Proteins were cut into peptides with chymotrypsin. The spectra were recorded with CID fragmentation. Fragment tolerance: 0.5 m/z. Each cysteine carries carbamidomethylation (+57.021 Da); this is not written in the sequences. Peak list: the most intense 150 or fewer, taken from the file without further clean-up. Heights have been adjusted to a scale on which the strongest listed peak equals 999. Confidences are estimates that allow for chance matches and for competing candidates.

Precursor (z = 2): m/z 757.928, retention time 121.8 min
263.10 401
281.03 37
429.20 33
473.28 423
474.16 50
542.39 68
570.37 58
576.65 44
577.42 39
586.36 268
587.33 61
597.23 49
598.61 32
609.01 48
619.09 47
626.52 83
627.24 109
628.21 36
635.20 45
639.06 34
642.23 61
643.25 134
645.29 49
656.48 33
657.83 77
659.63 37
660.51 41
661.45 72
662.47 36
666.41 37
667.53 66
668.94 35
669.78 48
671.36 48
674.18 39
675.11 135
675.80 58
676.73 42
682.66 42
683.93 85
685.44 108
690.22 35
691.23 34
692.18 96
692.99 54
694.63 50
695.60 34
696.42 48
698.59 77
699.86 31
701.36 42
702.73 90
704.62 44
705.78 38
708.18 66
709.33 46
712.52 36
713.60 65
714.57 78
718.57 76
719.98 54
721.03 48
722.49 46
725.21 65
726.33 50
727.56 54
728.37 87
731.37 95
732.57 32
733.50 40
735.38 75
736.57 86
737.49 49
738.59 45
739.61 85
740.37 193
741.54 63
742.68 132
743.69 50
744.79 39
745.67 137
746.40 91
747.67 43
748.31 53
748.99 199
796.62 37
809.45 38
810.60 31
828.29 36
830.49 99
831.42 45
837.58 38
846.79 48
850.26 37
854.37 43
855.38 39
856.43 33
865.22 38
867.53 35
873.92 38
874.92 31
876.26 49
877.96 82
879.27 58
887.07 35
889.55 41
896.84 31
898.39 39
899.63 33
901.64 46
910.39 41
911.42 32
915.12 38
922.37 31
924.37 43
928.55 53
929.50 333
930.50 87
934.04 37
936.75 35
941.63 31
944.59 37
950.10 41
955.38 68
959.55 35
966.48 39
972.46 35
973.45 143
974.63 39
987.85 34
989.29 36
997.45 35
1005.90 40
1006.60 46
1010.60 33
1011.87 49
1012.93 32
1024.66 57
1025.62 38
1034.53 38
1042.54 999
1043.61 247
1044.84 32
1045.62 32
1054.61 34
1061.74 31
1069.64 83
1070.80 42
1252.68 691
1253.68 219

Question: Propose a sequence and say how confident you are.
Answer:
  STEKPSTVVLPLPF - very strong

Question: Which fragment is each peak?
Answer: 263.10 y2 +PF; 473.28 y4 +PL; 586.36 y5 +L; 685.44 y6 +V; 1069.64 y10; 731.37 b7; 830.49 b8 +V; 929.50 b9 +V; 1042.54 b10 +L; 1252.68 b12 +PL; 867.53 y8-18; 429.20 b4-17; 748.99 prec-18^2; 474.16 y4 13C; 587.33 y5 13C; 732.57 b7 13C; 831.42 b8 13C; 930.50 b9 13C; 1043.61 b10 13C; 1070.80 y10 13C; 1253.68 b12 13C

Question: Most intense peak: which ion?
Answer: That peak, m/z 1042.54, is b10: the first 10 residues (STEKPSTVVL), charge 1+.

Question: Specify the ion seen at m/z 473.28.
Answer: m/z 473.28 = y4; the last 4 residues (PLPF), charge 1+.